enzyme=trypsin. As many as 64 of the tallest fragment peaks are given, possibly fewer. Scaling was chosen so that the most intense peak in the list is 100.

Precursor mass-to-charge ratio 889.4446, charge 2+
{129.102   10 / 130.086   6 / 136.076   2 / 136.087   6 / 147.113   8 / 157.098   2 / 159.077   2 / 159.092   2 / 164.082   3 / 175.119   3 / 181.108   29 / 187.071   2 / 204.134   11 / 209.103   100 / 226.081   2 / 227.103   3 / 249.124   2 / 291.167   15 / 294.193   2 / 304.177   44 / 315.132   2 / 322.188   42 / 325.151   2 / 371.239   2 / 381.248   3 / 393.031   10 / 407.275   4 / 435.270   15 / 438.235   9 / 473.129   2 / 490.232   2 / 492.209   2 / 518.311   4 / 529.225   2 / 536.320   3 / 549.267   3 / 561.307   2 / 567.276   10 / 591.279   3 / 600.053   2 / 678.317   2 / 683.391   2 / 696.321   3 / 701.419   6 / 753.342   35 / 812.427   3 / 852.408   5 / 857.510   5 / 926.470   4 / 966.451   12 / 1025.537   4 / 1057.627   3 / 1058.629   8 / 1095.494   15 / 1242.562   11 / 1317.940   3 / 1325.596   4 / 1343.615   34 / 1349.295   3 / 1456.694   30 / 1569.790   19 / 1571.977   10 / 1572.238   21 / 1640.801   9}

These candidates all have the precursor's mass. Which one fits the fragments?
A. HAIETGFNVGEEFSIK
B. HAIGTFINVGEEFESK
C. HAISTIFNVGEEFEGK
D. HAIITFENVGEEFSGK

Best fit: D

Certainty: high
Assigned peaks: 147.11 -> y1; 204.13 -> y2; 291.17 -> y3; 438.24 -> y4; 567.28 -> y5; 696.32 -> y6; 753.34 -> y7; 852.41 -> y8; 966.45 -> y9; 1095.49 -> y10; 1242.56 -> y11; 1343.62 -> y12; 1456.69 -> y13; 1569.79 -> y14; 1640.80 -> y15; 209.10 -> b2; 322.19 -> b3; 435.27 -> b4; 536.32 -> b5; 683.39 -> b6; 812.43 -> b7; 926.47 -> b8; 1025.54 -> b9; 129.10 -> y1-H2O; 130.09 -> y1-NH3; 549.27 -> y5-H2O; 1325.60 -> y12-H2O; 304.18 -> b3-H2O; 518.31 -> b5-H2O; 181.11 -> a2; 294.19 -> a3; 407.28 -> a4; 157.10 -> internal VG; 159.08 -> internal GE-CO; 187.07 -> internal GE; 249.12 -> internal TF; 490.23 -> internal FENV; 492.21 -> internal TFEN